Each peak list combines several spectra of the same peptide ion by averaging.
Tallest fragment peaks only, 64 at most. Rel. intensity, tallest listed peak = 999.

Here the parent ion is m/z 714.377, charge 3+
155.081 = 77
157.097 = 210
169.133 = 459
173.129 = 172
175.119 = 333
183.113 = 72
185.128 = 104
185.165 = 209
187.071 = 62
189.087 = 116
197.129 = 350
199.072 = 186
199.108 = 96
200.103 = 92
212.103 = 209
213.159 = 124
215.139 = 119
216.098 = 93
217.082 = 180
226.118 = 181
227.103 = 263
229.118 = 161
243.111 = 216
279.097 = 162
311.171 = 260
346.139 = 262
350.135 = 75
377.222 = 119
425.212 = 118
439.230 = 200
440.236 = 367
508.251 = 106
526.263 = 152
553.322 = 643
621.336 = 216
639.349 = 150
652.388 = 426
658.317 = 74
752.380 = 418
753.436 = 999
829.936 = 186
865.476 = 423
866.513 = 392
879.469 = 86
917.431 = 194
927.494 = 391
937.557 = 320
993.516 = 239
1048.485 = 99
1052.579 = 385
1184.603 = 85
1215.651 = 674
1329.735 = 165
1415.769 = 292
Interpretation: GVMPVNQSIYDALTVLQHR (prob. 0.99)
Chemical formula: C94H153N27O28S; Calculated mass: 2140.1099 Da; Share of listed intensity explained: 65%; Bonds covered: 12 of 18; Protein: Amidophosphoribosyltransferase (purF, P0AG16); Location: 9-27; Species: Escherichia coli
Peaks accounted for:
| m/z | ion |
|---|---|
| 175.12 | y1 |
| 440.24 | y3 |
| 553.32 | y4 |
| 652.39 | y5 |
| 753.44 | y6 |
| 377.22 | y6^2+ |
| 866.51 | y7 |
| 937.56 | y8 |
| 1052.58 | y9 |
| 1215.65 | y10 |
| 1415.77 | y12 |
| 927.49 | y16^2+ |
| 157.10 | b2 |
| 169.13 | int(PV-CO) |
| 185.13 | int(AL) |
| 185.17 | int(VL-CO) |
| 187.07 | int(DA) |
| 197.13 | int(PV) |
| 213.16 | int(VL) |
| 215.14 | int(LT) |
| 216.10 | int(QS) |
| 243.11 | int(NQ) |
| 279.10 | int(YD) |
| 311.17 | int(PVN) |
| 350.14 | int(YDA) |
| 439.23 | int(PVNQ) |
| 526.26 | int(PVNQS) |
| 639.35 | int(PVNQSI) |

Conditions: The material is from Escherichia coli. Fragmentation used: HCD.